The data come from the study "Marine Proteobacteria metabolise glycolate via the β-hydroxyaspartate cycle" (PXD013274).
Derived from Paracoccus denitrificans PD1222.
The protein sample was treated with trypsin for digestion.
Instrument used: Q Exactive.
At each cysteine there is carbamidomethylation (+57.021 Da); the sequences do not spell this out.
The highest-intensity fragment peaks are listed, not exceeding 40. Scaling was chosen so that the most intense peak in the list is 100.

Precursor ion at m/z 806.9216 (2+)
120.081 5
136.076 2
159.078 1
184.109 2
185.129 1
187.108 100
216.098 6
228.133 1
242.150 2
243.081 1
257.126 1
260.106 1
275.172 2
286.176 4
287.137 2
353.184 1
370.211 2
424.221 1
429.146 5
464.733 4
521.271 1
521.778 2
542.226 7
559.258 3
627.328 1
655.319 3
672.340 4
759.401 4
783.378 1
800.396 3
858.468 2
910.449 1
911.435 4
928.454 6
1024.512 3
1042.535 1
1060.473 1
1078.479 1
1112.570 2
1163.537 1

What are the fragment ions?
* 187.108 = y2+ +PA
* 286.176 = y3+ +V
* 260.106 = b2+ +QM
* 559.258 = b5+ +EGL
* 672.340 = b6+ +L
* 800.396 = b7+ +Q
* 928.454 = b8+ +Q
* 1112.570 = b10+ +LA
* 243.081 = b2-NH3+
* 429.146 = b4-NH3+
* 542.226 = b5-NH3+
* 655.319 = b6-NH3+
* 783.378 = b7-NH3+
* 910.449 = b8-H2O+
* 911.435 = b8-NH3+
* 1024.512 = b9-NH3+
* 159.078 = internal AS
* 185.129 = internal LA
* 216.098 = internal SQ
* 228.133 = internal QV
* 242.150 = internal LQ
* 257.126 = internal QQ
* 287.137 = internal ASQ
* 370.211 = internal LQQ

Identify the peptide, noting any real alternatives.
QMEGLLQQLASQVPA
Match confidence: 0.99
Other candidates: none
Looks chimeric with: FRDDLDASGTIQELVQNLEGAK/3 at m/z 807.07, with y3+ 275.172, y7+ 759.401, y8+ 858.468, b10+ 1078.479